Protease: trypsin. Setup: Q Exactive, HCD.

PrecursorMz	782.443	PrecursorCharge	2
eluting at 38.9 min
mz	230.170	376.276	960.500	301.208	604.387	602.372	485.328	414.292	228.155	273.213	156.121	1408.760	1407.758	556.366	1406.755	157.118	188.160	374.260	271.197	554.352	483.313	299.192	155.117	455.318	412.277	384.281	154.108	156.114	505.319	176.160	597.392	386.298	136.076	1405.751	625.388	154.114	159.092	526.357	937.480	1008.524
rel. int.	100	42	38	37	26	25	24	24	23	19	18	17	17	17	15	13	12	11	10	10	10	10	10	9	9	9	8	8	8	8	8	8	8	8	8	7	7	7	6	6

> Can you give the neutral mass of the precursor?
Multiplying (m/z − 1.00728) by 2 gives a neutral mass of 1562.871 Da.

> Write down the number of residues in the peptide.
Number of residues: 11.

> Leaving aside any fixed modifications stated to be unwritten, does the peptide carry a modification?
Yes, the following: a TMT 6/10/11-plex tag on the N-terminus, dehydration on S1 and a TMT 6/10/11-plex tag on K11.

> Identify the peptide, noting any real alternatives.
(+229.16)-S(-18.01)LAAAGYDVEK(+229.16)
Estimated probability: 90%

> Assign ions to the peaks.
whole tag at 230.170 | y_1+ at 376.276 | b_8+ at 960.500 | y_3+ at 604.387 | a_1+ at 271.197 | b_4+ at 554.352 | b_3+ at 483.313 | b_1+ at 299.192 | a_3+ at 455.318 | b_2+ at 412.277 | a_2+ at 384.281 | y_2+ at 505.319 | a_5+ at 597.392 | Y immonium at 136.076 | b_5+ at 625.388 | a_4+ at 526.357